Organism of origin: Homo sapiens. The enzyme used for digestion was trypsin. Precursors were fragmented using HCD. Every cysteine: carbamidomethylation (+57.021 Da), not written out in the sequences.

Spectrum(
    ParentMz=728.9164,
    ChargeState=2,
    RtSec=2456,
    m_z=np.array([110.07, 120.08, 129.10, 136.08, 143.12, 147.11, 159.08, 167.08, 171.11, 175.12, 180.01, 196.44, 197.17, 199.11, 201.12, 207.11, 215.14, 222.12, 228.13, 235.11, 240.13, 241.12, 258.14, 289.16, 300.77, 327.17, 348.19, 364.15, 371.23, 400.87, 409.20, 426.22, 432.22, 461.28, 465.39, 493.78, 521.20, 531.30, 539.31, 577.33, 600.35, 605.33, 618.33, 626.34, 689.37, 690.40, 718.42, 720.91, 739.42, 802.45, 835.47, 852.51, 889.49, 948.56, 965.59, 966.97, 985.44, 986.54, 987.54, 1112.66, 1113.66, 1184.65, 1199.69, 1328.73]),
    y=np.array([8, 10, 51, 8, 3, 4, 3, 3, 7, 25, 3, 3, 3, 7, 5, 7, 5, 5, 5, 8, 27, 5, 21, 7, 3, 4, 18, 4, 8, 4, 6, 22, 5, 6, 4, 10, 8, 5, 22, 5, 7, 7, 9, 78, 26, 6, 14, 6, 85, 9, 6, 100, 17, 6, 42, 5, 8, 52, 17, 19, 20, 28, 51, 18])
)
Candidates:
1. KESFLLLSLHNR 0.99
Modified residues: none; Calculated monoisotopic mass: 1455.8198 Da; Error: -1.1 ppm; Matched intensity: 64%; Observed mass: 1455.818 Da
Fragment ions:
m/z 110.07: imm. H
m/z 120.08: imm. F
m/z 175.12: y_1
m/z 201.12: internal LS
m/z 207.11: internal SF-CO
m/z 235.11: internal SF
m/z 240.13: b_2-H2O
m/z 241.12: b_2-NH3
m/z 258.14: b_2
m/z 289.16: y_2
m/z 327.17: b_3-H2O
m/z 348.19: internal SFL
m/z 364.15: internal ESF
m/z 426.22: y_3
m/z 461.28: internal SFLL
m/z 539.31: y_4
m/z 577.33: a_5
m/z 600.35: y_10^2
m/z 605.33: b_5
m/z 626.34: y_5
m/z 718.42: b_6
m/z 739.42: y_6
m/z 835.47: y_7-NH3
m/z 852.51: y_7
m/z 948.56: y_8-NH3
m/z 965.59: y_8
m/z 1112.66: y_9
m/z 1199.69: y_10
m/z 1328.73: y_11